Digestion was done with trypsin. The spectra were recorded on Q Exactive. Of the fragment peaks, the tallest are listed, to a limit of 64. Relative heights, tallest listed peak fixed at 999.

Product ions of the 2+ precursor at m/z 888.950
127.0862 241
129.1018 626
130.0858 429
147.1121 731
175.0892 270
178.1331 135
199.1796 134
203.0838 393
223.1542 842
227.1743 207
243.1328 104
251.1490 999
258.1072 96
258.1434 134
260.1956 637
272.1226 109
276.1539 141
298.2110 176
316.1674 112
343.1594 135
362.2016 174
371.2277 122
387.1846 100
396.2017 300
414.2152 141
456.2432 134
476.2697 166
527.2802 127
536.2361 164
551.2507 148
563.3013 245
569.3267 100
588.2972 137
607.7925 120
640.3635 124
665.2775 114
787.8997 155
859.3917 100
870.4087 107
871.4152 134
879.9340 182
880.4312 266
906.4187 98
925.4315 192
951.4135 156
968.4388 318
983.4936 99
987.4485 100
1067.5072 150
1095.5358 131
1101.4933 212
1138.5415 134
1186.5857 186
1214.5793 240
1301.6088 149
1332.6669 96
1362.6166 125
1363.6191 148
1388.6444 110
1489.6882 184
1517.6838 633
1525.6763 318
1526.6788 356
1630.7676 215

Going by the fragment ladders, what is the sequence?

The precursor's neutral mass is 1775.885 Da, given m/z 888.950 and charge 2+.

y series, reading in from the C-terminus, initial value water plus a proton (19.018):
y1 147.1121: +128.0943 = K
y2 260.1956: +113.0835 = L/I
y4 476.2697: +216.0741 = a gap that fits D + T, or E + S (order open)
y5 563.3013: +87.0316 = S
y? 1332.6669: +769.3656 = unidentified residues
Last y ion to whole peptide (MH+): 444.23 = unidentified residues

Start at 1.007 (a proton) and follow the b series from the N-terminus:
b2 203.0838: +202.0765 = a gap that fits A + M, or D + S, or T + T (order open)
b3 316.1674: +113.0836 = L/I
b? 859.3917: +543.2243 = unidentified residues
b? 987.4485: +128.0568 = Q
b? 1101.4933: +114.0448 = N
b? 1214.5793: +113.0860 = L/I
b? 1301.6088: +87.0295 = S
b? 1388.6444: +87.0356 = S
b? 1517.6838: +129.0394 = E
b? 1630.7676: +113.0838 = L/I
The whole peptide (MH+ - H2O) lies 128.11 above the last b ion, matching K

From b 316.1674, y 1332.6669 and the neutral mass: 129.07 = E
From b 859.3917, y 1332.6669 and the neutral mass: 414.16 = unidentified residues

Reading, N- to C-terminus: {202.0765}LE{414.16}QNLSSELK (unresolved stretches are given as masses). L stands for leucine or isoleucine, which have the same mass.

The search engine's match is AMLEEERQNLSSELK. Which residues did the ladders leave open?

AM weighs 202.078, for the gap of 202.0765.
EER weighs 414.186, for the gap of 414.16.
Its calculated mass is 1775.872 Da, and the precursor gives 1775.885.

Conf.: fairly high
Peak assignments: 129.1018: y1-H2O | 130.0858: y1-NH3 | 147.1121: y1 | 175.0892: a2 | 203.0838: b2 | 243.1328: internal-LE | 260.1956: y2 | 316.1674: b3 | 371.2277: y3-H2O | 476.2697: y4 | 551.2507: b9^2+ | 563.3013: y5 | 607.7925: b10^2+ | 787.8997: y13^2+ | 859.3917: b7 | 879.9340: prec-H2O^2+ | 880.4312: prec-NH3^2+ | 987.4485: b8 | 1101.4933: b9 | 1186.5857: a10 | 1214.5793: b10 | 1301.6088: b11 | 1332.6669: y11 | 1388.6444: b12 | 1489.6882: a13 | 1517.6838: b13 | 1630.7676: b14
Looks chimeric with: HLYAEQQLQEMEEK, charge 2, m/z 888.42; its peaks: 251.1490: b2 | 276.1539: y2 | 536.2361: y4 | 665.2775: y5 | 870.4087: b7 | 906.4187: y7 | 983.4936: b8 | 1362.6166: y11 | 1525.6763: y12